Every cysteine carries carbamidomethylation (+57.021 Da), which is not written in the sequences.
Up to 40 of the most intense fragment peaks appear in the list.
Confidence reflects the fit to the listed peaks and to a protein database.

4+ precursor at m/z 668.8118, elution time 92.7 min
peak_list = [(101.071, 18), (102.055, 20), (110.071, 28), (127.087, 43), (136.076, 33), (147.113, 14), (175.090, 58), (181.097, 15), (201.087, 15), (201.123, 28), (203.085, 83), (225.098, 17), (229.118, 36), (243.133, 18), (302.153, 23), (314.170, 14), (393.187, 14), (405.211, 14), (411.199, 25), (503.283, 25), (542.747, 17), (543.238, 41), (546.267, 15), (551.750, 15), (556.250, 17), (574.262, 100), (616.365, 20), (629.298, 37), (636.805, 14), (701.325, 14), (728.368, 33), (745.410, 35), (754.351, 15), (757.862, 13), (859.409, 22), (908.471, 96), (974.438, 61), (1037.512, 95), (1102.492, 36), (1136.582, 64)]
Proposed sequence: HSSVYPTQEELEAVQN[+0.9840]MVSHTER
Reliability: confident
Formula: C112H174N32O42S; Theoretical neutral mass: 2671.2184 Da; Matched intensity: 51%; Protein match: Interleukin enhancer-binding factor 3 (ILF3, Q12906); Location: 18-40; Taxon: Homo sapiens; Observed mass: 2671.218 Da; Stretches of unproven order: H1-S2, S3-V4, P6-E10, A13-V14, S19-H20, T21-R23
Labelled peaks:
  101.071 immonium Q
  102.055 immonium E
  110.071 immonium H
  136.076 immonium Y
  201.087 int. EA
  225.098 b(2)
  243.133 int. EL
  314.170 int. LEA
  393.187 b(4)-H2O
  405.211 y(3)
  411.199 b(4)
  542.747 y(9)-H2O^2
  543.238 y(9)-NH3^2
  546.267 a(5)
  551.750 y(9)^2
  556.250 b(5)-H2O
  574.262 b(5)
  629.298 y(5)
  636.805 y(11)^2
  701.325 y(12)^2
  728.368 y(6)
  754.351 b(7)-H2O
  757.862 y(13)^2
  859.409 y(7)
  974.438 y(8)
  1102.492 y(9)

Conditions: The sample material stems from Homo sapiens. Sample conditions: method: Q Exactive, LC-MS/MS. Protease used: trypsin. Fragmentation method: HCD.